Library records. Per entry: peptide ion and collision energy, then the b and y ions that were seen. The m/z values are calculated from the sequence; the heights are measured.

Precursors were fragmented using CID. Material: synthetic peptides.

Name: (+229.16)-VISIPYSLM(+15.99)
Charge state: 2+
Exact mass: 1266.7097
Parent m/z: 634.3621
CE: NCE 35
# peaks
{279.1373, 12} y2
{329.2386, 2} b1
{366.1693, 18} y3
{442.3227, 8} b2
{529.3547, 17} b3
{642.4388, 100} b4
{739.4915, 2} b5
{826.4015, 3} y7
{902.5549, 23} b6
{989.5869, 11} b7
{1102.6710, 20} b8

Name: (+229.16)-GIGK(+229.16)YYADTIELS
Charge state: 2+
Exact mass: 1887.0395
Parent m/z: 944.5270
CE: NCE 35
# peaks
{400.2757, 1} b2
{570.8445, 4} b6(2+)
{606.3631, 5} b7(2+)
{663.8765, 56} b8(2+)
{714.4004, 25} b9(2+)
{748.3723, 3} y7
{770.9424, 25} b10(2+)
{814.5551, 3} b4
{835.4637, 100} b11(2+)
{892.0057, 46} b12(2+)
{911.4357, 1} y8
{977.6184, 1} b5
{1140.6818, 2} b6
{1211.7189, 1} b7
{1326.7458, 1} b8

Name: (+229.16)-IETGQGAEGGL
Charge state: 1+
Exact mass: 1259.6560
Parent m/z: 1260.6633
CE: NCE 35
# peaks
{472.2969, 17} b2
{503.2460, 1} y6
{573.3445, 12} b3
{630.3660, 10} b4
{631.3046, 2} y7
{688.3260, 2} y8
{758.4246, 36} b5
{789.3737, 4} y9
{815.4460, 29} b6
{886.4832, 47} b7
{918.4163, 4} y10
{1015.5258, 100} b8
{1072.5472, 29} b9
{1129.5687, 36} b10

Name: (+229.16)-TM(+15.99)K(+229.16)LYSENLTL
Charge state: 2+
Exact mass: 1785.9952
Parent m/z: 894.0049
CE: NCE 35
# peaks
{331.2179, 3} b1
{460.2766, 1} y4
{478.2533, 1} b2
{556.3329, 9} b5(2+)
{599.8489, 4} b6(2+)
{655.3819, 2} y9(2+)
{664.3702, 24} b7(2+)
{676.3512, 2} y6
{721.3917, 100} b8(2+)
{777.9337, 86} b9(2+)
{828.4576, 78} b10(2+)
{835.5112, 3} b3
{839.4146, 6} y7
{948.5953, 5} b4
{1111.6586, 7} b5
{1198.6906, 2} b6
{1309.7565, 2} y9
{1327.7332, 3} b7
{1441.7761, 1} b8

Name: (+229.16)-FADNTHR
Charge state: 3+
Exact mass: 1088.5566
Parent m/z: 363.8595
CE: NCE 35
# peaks
{156.5926, 15} y2(2+)
{175.1190, 20} y1
{207.1164, 22} y3(2+)
{264.1379, 88} y4(2+)
{312.1779, 67} y2
{321.6513, 11} y5(2+)
{377.2386, 12} b1
{413.2256, 36} y3
{448.2757, 25} b2
{458.2297, 15} b6(2+)
{527.2685, 8} y4
{563.3027, 100} b3
{677.3456, 16} b4
{778.3933, 5} b5

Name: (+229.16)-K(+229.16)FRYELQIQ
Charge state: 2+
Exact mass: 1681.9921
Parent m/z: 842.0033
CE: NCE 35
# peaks
{260.1605, 1} y2
{527.3341, 18} b4(2+)
{587.4281, 4} b1
{591.8554, 16} b5(2+)
{648.3975, 7} b6(2+)
{712.4268, 100} b7(2+)
{734.4965, 2} b2
{768.9688, 51} b8(2+)
{793.4091, 1} y6
{890.5977, 1} b3
{949.5101, 1} y7
{1096.5786, 4} y8
{1182.7035, 3} b5
{1295.7876, 2} b6
{1423.8462, 4} b7
{1536.9303, 2} b8